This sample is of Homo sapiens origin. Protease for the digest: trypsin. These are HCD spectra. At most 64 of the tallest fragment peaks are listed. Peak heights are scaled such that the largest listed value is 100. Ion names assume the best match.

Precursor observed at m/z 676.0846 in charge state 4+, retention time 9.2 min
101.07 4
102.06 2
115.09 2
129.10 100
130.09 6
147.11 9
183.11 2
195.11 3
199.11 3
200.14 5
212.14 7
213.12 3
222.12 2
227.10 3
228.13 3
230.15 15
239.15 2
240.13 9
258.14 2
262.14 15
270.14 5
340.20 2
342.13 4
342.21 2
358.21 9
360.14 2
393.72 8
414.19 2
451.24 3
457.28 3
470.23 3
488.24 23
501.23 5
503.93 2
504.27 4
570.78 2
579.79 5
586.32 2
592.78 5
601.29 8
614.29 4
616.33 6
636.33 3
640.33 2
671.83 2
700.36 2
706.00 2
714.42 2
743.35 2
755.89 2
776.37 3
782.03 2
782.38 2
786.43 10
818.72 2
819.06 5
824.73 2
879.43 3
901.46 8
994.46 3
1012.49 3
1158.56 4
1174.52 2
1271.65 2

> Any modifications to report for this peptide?
Yes. Modification entry: deamidation on N7.

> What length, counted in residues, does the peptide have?
The peptide has 23 residues.

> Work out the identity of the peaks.
101.07 -> imm(Q) | 102.06 -> imm(E) | 129.10 -> y1-18 | 130.09 -> y1-17 | 147.11 -> y1 | 199.11 -> int(PE-28) | 200.14 -> int(QV-28) | 212.14 -> b2-18 | 213.12 -> b2-17 | 227.10 -> int(PE) | 228.13 -> int(QV) | 230.15 -> b2 | 240.13 -> int(EK-18) | 258.14 -> int(EK) | 262.14 -> y2 | 340.20 -> b3-18 | 342.13 -> int(PED) | 358.21 -> b3 | 393.72 -> y7^2+ | 451.24 -> y8^2+ | 457.28 -> b4 | 470.23 -> y4-18 | 488.24 -> y4 | 570.78 -> y10-18^2+ | 579.79 -> y10^2+ | 586.32 -> b5 | 616.33 -> y5 | 636.33 -> y11^2+ | 671.83 -> prec-17^4+ | 706.00 -> y18^3+ | 714.42 -> b6 | 755.89 -> y13-17^2+ | 782.03 -> y20^3+ | 786.43 -> y7 | 824.73 -> y21^3+ | 879.43 -> y15^2+ | 901.46 -> y8 | 994.46 -> y17^2+ | 1012.49 -> y9-17 | 1158.56 -> y10 | 1174.52 -> b10 | 1271.65 -> y11

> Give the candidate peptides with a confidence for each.
#1 TKQVEKN[Deamidated]DDDQKIEQDGIKPEDK - 98%